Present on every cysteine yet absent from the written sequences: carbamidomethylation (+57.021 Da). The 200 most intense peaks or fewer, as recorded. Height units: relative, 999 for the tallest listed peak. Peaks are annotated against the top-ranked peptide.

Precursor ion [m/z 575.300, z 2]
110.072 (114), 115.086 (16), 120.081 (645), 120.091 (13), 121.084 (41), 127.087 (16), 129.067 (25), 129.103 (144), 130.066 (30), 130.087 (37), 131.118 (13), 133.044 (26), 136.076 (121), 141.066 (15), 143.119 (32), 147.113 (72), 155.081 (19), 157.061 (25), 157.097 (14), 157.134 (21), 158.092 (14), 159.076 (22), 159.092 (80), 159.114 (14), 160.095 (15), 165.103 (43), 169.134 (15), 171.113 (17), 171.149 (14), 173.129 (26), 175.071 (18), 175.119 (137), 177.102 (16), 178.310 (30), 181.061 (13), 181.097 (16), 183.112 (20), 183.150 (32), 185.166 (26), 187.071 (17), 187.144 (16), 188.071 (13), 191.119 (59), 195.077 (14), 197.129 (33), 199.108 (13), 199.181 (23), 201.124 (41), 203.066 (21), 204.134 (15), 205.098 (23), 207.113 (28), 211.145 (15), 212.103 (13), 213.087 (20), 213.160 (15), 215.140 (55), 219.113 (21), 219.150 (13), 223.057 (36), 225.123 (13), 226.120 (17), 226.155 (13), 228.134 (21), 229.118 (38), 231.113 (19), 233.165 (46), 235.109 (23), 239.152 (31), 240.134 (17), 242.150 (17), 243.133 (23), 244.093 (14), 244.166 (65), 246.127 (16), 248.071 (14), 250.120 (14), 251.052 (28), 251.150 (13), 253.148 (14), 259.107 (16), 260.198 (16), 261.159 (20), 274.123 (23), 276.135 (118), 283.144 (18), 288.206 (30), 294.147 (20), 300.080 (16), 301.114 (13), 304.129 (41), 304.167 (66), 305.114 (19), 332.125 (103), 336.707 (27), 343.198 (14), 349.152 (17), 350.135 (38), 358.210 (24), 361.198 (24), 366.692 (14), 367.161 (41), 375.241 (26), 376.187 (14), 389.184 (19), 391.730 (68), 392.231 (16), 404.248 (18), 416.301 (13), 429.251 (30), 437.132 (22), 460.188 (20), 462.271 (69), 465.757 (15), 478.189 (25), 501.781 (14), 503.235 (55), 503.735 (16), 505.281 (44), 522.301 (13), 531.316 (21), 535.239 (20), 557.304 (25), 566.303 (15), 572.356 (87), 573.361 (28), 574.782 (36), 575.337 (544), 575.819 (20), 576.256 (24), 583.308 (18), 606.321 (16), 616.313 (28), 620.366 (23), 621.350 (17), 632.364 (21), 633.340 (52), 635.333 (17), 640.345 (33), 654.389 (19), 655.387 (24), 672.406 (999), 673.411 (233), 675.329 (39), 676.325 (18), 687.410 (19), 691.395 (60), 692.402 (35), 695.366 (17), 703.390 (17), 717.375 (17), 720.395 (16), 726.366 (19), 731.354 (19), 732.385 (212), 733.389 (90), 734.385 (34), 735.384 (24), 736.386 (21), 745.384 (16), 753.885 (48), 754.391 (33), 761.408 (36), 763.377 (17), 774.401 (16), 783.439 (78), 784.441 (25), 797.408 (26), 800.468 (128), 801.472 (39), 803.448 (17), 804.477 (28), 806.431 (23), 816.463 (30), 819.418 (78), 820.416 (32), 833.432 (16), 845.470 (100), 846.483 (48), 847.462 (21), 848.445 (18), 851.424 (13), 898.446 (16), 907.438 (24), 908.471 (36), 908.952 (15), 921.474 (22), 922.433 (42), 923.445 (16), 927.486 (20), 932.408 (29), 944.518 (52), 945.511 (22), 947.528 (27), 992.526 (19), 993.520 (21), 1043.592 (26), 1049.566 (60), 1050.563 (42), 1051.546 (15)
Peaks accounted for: 175.119 y1 | 288.206 y2 | 375.241 y3 | 462.271 y4 | 672.406 y6 | 336.707 y6++ | 800.468 y7 | 947.528 y8 | 203.066 b2 | 350.135 b3 | 478.189 b4 | 158.092 y1-NH3 | 358.210 y3-NH3 | 654.389 y6-H2O | 655.387 y6-NH3 | 783.439 y7-NH3 | 391.730 y7-H2O++ | 465.757 y8-NH3++ | 332.125 b3-H2O | 460.188 b4-H2O | 175.071 a2 | 566.303 parent-H2O++ | 173.129 internal IS-CO | 183.112 internal IS-H2O | 183.150 internal PI-CO | 201.124 internal IS | 207.113 internal SF-CO | 211.145 internal PI | 226.120 internal QP | 235.109 internal SF | 276.135 internal FQ | 120.081 imm(F) | 121.084 imm(F) M+1 | 392.231 y7-H2O++ M+1 | 673.411 y6 M+1 | 784.441 y7-NH3 M+1 | 801.472 y7 M+1
Suggested sequence: N(deam)SFQPISSLR
Conf.: 0.99
Formula: C50H80N14O17; Matched intensity: 38%; Cleavages seen: 7 of 9; Protein's organism: Homo sapiens; Order not shown by the fragments: N1-S2, P5-I6

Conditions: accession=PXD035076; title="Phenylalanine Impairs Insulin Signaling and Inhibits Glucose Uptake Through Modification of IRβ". Sample species: Homo sapiens. Sample details: strain: HepG2; material: cells; genotype: ectopic expression of FLAG-tagged insulin receptor; extract: anti-FLAG immunoprecipitation of insulin receptor, on-bead trypsin digest. Digestion enzyme: trypsin. Fragmentation: HCD; instrument: Orbitrap Fusion Lumos.